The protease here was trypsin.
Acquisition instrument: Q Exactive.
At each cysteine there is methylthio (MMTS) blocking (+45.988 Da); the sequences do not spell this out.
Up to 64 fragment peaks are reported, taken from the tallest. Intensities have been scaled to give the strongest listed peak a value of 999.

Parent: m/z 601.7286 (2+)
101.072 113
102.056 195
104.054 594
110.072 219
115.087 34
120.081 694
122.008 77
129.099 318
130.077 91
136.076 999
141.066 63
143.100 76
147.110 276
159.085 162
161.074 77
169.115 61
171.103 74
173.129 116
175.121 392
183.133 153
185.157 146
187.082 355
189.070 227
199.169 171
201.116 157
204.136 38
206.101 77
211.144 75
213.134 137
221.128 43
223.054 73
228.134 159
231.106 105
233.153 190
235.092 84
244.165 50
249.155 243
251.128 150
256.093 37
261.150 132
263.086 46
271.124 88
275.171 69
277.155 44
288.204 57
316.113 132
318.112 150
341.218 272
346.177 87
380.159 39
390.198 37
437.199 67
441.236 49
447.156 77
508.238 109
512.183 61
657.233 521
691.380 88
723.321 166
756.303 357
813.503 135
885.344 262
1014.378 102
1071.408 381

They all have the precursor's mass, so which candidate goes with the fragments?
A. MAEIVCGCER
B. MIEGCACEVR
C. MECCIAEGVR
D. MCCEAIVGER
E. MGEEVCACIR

Option E.

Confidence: 0.99
Identified fragments: 102.06 [imm(E)]; 104.05 [imm(M)]; 161.07 [a_2]; 175.12 [y_1]; 189.07 [b_2]; 288.20 [y_2]; 316.11 [internal-GEE]; 318.11 [b_3]; 437.20 [y_3]; 447.16 [b_4]; 508.24 [y_4]; 657.23 [y_5]; 756.30 [y_6]; 885.34 [y_7]; 1014.38 [y_8]; 1071.41 [y_9]